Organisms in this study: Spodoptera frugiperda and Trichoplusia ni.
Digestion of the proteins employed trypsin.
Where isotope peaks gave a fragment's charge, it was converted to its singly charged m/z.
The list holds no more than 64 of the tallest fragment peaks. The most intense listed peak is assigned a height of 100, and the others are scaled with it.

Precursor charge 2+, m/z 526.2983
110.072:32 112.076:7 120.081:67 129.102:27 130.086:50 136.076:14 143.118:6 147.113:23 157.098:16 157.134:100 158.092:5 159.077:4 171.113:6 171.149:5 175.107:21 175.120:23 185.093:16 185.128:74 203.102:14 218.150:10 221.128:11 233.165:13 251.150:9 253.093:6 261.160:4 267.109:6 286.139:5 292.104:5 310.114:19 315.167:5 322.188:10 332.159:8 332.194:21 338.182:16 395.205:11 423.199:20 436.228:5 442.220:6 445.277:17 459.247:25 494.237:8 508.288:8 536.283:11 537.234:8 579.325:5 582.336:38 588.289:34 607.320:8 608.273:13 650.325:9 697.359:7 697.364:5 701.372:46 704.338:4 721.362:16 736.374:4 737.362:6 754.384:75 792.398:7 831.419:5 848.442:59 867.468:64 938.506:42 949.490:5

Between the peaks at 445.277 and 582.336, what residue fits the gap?
Difference 137.059, in line with histidine (H) (residue mass 137.059).

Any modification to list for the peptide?
Negative.

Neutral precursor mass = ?
1050.582 Da. Working: subtract the proton mass 1.00728 from the m/z, then multiply by 2.

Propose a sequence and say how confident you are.
#1 IALGDHLNAK (99%)

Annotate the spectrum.
mz,ion
157.134,a2
754.384,y7
185.128,b2
867.468,y8
130.086,y1-NH3
938.506,y9
582.336,y5
110.072,immonium H
129.102,y1-H2O
147.113,y1
332.194,y3
423.199,int LGDH
310.114,int GDH
445.277,y4
218.150,y2
251.150,int HL
607.320,b6
737.362,y7-NH3
171.113,int LG
253.093,int DH
143.118,int LG-CO
697.364,y6
579.325,a6
286.139,int LGD
436.228,int HLNA
315.167,y3-NH3
736.374,y7-H2O

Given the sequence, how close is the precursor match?
Computed m/z 526.2984, giving -0.1 ppm error.

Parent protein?
Eukaryotic initiation factor 4A (LOC118273207, A0A2H1WDX4, Spodoptera frugiperda), residues 137 to 146; it is shared, with other genes numbering 1.